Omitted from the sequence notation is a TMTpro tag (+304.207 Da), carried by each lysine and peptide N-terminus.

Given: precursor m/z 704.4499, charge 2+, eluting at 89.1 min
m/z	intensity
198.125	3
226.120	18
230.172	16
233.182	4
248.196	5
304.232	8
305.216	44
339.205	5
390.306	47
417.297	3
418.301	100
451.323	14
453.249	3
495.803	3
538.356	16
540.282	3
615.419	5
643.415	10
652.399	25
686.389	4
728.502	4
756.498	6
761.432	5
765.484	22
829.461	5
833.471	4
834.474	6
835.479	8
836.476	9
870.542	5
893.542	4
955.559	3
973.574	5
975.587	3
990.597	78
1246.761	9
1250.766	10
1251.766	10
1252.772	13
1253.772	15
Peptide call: LPQLNSK, low or IPQLNSK, low
Mass alone cannot separate the I and L versions.
Neutral mass: 1406.885 Da
Peaks accounted for, taking the likeliest candidate:
198.125 int. PQ-CO
226.120 int. PQ
305.216 tag ion
339.205 int. PQL
390.306 a1
418.301 b1
451.323 y1
453.249 int. PQLN
495.803 y6(2+)
538.356 y2
540.282 int. PQLNS
615.419 a3
643.415 b3
652.399 y3
728.502 a4
756.498 b4
765.484 y4
870.542 b5
893.542 y5
973.574 y6-NH3
990.597 y6

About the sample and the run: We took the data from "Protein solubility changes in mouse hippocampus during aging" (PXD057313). Taxonomy: Mus musculus. The sample: run type: fraction series; material: hippocampus; fraction: 20. Peptides were produced with trypsin as the protease. Fragmentation was carried out by HCD, with Orbitrap Exploris 480 as the instrument.